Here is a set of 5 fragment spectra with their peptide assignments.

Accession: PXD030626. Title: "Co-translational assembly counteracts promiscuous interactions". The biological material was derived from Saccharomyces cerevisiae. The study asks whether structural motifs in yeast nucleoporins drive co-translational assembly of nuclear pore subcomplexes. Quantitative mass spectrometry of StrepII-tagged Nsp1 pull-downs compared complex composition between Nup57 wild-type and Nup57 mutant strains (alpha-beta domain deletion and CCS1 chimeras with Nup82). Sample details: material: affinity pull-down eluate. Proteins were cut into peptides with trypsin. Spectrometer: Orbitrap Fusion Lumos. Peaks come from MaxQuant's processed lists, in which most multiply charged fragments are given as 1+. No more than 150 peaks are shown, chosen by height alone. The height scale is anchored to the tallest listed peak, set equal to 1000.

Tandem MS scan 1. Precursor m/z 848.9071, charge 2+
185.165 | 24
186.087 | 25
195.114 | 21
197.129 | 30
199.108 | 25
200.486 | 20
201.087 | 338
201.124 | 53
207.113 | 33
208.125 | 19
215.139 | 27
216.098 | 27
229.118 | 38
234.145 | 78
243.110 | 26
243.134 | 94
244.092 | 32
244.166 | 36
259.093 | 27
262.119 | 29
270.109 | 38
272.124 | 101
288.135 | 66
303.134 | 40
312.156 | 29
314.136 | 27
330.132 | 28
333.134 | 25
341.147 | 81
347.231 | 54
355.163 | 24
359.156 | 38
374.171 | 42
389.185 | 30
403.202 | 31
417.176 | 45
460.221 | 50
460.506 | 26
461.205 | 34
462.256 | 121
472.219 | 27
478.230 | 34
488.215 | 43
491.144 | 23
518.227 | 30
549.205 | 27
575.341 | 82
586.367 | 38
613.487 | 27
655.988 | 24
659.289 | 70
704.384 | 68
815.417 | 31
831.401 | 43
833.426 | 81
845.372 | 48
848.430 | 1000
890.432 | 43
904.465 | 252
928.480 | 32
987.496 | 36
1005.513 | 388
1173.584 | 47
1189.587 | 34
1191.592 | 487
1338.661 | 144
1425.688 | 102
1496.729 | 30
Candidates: {"AEASFWTAEEIDLSK": "99%"}
Explained peaks: 234.145 y2; 347.231 y3; 462.256 y4; 575.341 y5; 704.384 y6; 833.426 y7; 904.465 y8; 1005.513 y9; 1191.592 y10; 1338.661 y11; 1425.688 y12; 1496.729 y13; 201.087 b2; 272.124 b3; 359.156 b4; 815.417 y7-H2O; 987.496 y9-H2O; 1173.584 y10-H2O; 341.147 b4-H2O; 488.215 b5-H2O; 201.124 int LS; 215.139 int EI-CO; 229.118 int ID; 243.134 int EI; 259.093 int EE; 288.135 int WT; 330.132 int AEE

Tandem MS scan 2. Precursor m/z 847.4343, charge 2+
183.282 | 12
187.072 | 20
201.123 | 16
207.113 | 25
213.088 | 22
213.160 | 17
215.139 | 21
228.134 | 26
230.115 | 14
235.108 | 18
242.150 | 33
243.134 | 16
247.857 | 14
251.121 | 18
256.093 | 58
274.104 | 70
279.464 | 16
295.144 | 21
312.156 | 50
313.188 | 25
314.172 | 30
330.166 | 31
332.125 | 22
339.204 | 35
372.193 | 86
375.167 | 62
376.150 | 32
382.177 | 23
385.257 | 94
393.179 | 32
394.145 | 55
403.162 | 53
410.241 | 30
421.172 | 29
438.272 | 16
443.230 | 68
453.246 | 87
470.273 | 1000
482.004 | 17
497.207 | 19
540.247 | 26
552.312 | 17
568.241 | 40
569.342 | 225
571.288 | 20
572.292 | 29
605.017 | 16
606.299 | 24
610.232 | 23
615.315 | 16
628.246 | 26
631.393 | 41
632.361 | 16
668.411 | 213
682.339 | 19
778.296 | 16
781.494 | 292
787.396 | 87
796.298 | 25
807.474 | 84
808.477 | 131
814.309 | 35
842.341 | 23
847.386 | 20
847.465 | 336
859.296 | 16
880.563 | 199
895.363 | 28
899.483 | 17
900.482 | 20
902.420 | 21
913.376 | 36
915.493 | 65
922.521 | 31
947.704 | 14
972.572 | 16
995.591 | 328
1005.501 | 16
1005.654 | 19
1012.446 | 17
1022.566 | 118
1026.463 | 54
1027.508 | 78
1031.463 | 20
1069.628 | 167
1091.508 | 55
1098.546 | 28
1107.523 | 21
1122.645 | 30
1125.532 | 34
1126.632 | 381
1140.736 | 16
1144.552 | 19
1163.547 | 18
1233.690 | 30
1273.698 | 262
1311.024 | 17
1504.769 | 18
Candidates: {"ADSFFMDVLVVPPTR": "99%"}
Explained peaks: 470.273 y4; 569.342 y5; 668.411 y6; 781.494 y7; 880.563 y8; 995.591 y9; 1126.632 y10; 1273.698 y11; 187.072 b2; 274.104 b3; 421.172 b4; 568.241 b5; 814.309 b7; 913.376 b8; 1026.463 b9; 1125.532 b10; 453.246 y4-NH3; 552.312 y5-NH3; 256.093 b3-H2O; 403.162 b4-H2O; 796.298 b7-H2O; 895.363 b8-H2O; 1107.523 b10-H2O; 393.179 a4; 540.247 a5; 207.113 int SF-CO; 213.160 int VL; 235.108 int SF; 295.144 int FF; 382.177 int SFF; 394.145 int FMD; 497.207 int DSFF

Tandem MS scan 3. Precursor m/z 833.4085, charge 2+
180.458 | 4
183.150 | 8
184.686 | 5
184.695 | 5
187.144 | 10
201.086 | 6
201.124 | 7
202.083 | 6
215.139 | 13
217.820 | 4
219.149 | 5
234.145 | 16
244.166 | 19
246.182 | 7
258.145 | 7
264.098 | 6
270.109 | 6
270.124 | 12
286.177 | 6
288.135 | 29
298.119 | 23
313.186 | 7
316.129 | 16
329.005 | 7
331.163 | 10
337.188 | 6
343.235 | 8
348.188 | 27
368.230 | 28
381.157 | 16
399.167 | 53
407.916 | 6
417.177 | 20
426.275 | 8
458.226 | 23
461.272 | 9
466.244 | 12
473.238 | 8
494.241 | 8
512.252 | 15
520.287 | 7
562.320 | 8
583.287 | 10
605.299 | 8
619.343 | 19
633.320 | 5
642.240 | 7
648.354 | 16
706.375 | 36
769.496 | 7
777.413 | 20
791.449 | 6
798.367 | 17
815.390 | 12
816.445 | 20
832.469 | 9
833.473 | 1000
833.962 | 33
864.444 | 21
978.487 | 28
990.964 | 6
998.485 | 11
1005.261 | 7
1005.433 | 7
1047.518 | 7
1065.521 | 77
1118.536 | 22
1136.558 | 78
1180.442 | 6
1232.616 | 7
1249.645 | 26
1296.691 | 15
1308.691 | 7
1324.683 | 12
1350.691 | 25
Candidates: {"EWTLASNSASGTINSK": "99%"}
Explained peaks: 234.145 y2; 348.188 y3; 461.272 y4; 562.320 y5; 619.343 y6; 706.375 y7; 777.413 y8; 864.444 y9; 978.487 y10; 1065.521 y11; 1136.558 y12; 1249.645 y13; 1350.691 y14; 316.129 b2; 417.177 b3; 331.163 y3-NH3; 1047.518 y11-H2O; 1118.536 y12-H2O; 1232.616 y13-NH3; 298.119 b2-H2O; 399.167 b3-H2O; 512.252 b4-H2O; 583.287 b5-H2O; 288.135 a2; 187.144 int TL-CO; 202.083 int SN; 215.139 int TL; 286.177 int TLA

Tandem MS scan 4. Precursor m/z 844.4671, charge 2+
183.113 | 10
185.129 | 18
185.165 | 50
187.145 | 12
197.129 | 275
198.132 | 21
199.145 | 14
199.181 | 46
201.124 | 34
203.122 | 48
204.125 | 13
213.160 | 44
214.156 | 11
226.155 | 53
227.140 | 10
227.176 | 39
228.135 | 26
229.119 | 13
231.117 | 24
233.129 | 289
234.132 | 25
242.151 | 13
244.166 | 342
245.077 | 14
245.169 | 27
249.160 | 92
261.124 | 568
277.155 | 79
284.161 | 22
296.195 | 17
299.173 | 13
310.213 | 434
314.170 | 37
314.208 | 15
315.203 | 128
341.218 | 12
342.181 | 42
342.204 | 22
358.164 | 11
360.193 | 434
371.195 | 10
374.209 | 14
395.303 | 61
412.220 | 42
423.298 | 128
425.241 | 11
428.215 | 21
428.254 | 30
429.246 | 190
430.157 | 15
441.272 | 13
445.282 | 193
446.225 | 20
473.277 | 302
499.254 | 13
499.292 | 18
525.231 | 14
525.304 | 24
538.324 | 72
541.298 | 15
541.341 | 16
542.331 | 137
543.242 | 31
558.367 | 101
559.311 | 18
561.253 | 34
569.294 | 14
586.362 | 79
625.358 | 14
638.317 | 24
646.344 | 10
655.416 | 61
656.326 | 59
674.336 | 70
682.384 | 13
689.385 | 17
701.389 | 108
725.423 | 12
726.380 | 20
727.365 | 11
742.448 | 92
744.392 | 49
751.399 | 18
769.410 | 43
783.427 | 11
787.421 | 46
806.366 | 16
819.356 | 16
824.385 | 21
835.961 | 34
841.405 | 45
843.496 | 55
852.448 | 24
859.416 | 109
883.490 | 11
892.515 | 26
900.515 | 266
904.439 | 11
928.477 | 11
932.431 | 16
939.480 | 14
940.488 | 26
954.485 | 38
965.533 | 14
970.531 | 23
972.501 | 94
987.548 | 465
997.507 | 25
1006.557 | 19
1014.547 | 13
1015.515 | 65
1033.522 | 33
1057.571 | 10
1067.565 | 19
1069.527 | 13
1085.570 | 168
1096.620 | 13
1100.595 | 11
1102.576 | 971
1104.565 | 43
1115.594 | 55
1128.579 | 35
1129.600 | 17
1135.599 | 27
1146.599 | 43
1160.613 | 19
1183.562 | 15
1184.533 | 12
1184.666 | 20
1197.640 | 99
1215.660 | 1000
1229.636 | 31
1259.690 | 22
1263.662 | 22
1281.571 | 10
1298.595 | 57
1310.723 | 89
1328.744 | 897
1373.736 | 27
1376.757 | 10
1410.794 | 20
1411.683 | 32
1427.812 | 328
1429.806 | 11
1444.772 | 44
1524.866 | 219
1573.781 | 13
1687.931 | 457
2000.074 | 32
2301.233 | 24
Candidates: {"YPVLLDSGTSLLNAPK": "99%"}
Explained peaks: 244.166 y2; 315.203 y3; 429.246 y4; 542.331 y5; 655.416 y6; 742.448 y7; 900.515 y9; 987.548 y10; 1102.576 y11; 1215.660 y12; 1328.744 y13; 1427.812 y14; 1524.866 y15; 261.124 b2; 360.193 b3; 473.277 b4; 586.362 b5; 701.389 b6; 1033.522 b10; 1146.599 b11; 1259.690 b12; 1373.736 b13; 1444.772 b14; 226.155 y2-H2O; 227.140 y2-NH3; 412.220 y4-NH3; 525.304 y5-NH3; 725.423 y7-NH3; 883.490 y9-NH3; 970.531 y10-NH3; 1197.640 y12-H2O; 1310.723 y13-H2O; 1410.794 y14-NH3; 342.181 b3-H2O; 928.477 b9-H2O; 1015.515 b10-H2O; 233.129 a2; 445.282 a4; 558.367 a5; 835.961 precursor-NH3²⁺; 1687.931 precursor; 183.113 int SL-H2O; 185.165 int VL-CO; 197.129 int PV; 199.181 int LL-CO; 201.124 int SL; 213.160 int VL; 227.176 int LL; 228.135 int LN; 229.119 int LD; 296.195 int SLL-H2O; 299.173 int LNA; 310.213 int PVL; 314.208 int SLL; 341.218 int LLN; 342.204 int LLD; 423.298 int PVLL; 428.254 int SLLN; 441.272 int VLLD; 538.324 int PVLLD; 625.358 int PVLLDS; 198.132 int PV M+1; 234.132 a2 M+1; 245.169 y2 M+1

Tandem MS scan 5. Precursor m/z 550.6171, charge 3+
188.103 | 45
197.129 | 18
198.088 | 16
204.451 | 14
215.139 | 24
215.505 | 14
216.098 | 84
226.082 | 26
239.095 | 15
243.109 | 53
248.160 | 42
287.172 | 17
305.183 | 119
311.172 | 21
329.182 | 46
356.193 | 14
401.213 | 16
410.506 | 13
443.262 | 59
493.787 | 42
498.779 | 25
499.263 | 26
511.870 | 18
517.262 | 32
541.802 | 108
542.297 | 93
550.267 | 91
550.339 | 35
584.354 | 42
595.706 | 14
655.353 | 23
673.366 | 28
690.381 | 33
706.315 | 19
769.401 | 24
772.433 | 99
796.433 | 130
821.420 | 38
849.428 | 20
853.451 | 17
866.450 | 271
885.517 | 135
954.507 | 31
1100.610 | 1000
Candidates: {"NQLNTGGVPNGVHNTK": "90%"}
Explained peaks: 248.160 y2; 499.263 y4; 655.353 y6; 769.401 y7; 866.450 y8; 243.109 b2; 356.193 b3; 849.428 y8-NH3; 226.082 b2-NH3